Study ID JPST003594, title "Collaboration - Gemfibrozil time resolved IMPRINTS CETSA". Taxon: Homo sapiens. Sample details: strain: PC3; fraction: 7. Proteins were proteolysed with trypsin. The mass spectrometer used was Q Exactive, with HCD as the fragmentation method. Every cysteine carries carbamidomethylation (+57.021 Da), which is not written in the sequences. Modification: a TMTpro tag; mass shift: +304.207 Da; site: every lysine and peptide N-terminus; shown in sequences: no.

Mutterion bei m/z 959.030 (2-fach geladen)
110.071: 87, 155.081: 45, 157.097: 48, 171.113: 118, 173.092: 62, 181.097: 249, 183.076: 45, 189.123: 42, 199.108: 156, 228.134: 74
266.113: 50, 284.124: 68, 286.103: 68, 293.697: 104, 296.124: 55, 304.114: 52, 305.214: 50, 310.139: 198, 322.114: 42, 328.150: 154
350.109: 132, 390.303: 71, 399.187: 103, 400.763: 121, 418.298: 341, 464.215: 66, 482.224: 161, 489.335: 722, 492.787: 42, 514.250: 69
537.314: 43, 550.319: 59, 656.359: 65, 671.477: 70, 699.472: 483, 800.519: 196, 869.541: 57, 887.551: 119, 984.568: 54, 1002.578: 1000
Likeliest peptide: LAPITSDPTEATAVGAV
Probability correct: 90%
Chemical formula: C78[13C]7H142N18[15N]2O29 | Share of listed intensity explained: 80% | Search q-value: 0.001 | Source protein: Pyruvate kinase PKM (PKM, P14618) | Position in protein: 401-417 | Taxon: Homo sapiens | Measured neutral mass: 1916.045 Da | Cleavage: one end was not made by the enzyme
Interpreted peaks: {"y2": 189.123, "b1": 418.298, "b2": 489.335, "b4": 699.472, "b5": 800.519, "b6": 887.551, "b7": 1002.578, "y2-H2O": 171.113, "y3-H2O": 228.134, "b6-H2O": 869.541, "b7-H2O": 984.568, "a1": 390.303, "a4": 671.477, "int(AT-H2O)": 155.081, "int(VG)": 157.097, "int(AT)": 173.092, "int(PT-H2O)": 181.097, "int(PT)": 199.108, "int(TSD-H2O)": 286.103, "int(TSD)": 304.114, "int(PTE-H2O)": 310.139, "int(PTE)": 328.150, "int(PTEA)": 399.187, "int(PITSD)": 514.250, "tag ion": 305.214}